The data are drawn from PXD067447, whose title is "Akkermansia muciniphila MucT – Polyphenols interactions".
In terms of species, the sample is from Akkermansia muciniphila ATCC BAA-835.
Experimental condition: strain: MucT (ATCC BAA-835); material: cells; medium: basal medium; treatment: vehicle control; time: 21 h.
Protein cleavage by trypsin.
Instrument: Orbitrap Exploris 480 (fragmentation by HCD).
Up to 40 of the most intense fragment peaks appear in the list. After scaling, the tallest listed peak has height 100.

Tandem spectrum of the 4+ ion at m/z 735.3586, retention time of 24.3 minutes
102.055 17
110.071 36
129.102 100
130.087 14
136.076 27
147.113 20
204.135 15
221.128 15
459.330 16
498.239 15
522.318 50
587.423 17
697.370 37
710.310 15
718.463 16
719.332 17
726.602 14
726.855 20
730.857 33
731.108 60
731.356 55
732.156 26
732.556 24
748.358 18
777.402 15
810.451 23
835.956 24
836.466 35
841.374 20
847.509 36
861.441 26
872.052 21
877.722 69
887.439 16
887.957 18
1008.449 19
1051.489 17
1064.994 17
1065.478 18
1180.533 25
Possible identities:
1. EDLNHTGAHKLNHC(+71.04)MGEGLLAKYMGK 0.30
Neutral mass: 2937.405 Da
Matched peaks: {"147.113": "y1", "204.135": "y2", "498.239": "y4", "697.370": "y6", "810.451": "y7", "777.402": "y21+++", "710.310": "b6", "1008.449": "b18++", "1064.994": "b19++", "129.102": "y1-H2O", "130.087": "y1-NH3", "102.055": "a1", "730.857": "parent-H2O++++", "731.108": "parent-NH3++++", "110.071": "imm(H)", "136.076": "imm(Y)", "731.356": "parent-NH3++++ M+1"}